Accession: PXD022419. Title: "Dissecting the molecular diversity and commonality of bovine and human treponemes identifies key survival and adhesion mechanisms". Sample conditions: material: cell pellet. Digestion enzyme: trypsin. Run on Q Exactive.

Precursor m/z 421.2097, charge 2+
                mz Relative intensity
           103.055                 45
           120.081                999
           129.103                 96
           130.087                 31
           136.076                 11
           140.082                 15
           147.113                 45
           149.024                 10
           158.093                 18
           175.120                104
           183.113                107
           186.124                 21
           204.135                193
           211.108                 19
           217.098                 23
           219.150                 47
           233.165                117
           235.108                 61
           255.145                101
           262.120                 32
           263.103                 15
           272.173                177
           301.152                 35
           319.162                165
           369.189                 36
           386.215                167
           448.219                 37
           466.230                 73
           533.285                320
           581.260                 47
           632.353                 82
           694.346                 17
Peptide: FLDFDGK
Probability correct: 99%
Runners-up: none close
Precursor error: +3.7 ppm
Bond coverage: 6 of 6
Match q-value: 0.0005
Residues whose order the peaks leave open: none
Annotation: 120.081 -> Imm-F; 204.135 -> y_2; 319.162 -> y_3; 233.165 -> a_2; 129.103 -> y_1-H2O; 466.230 -> y_4; 235.108 -> int(DF-CO); 581.260 -> y_5; 147.113 -> y_1; 448.219 -> y_4-H2O; 301.152 -> y_3-H2O; 130.087 -> y_1-NH3; 186.124 -> y_2-H2O; 694.346 -> y_6; 263.103 -> int(DF)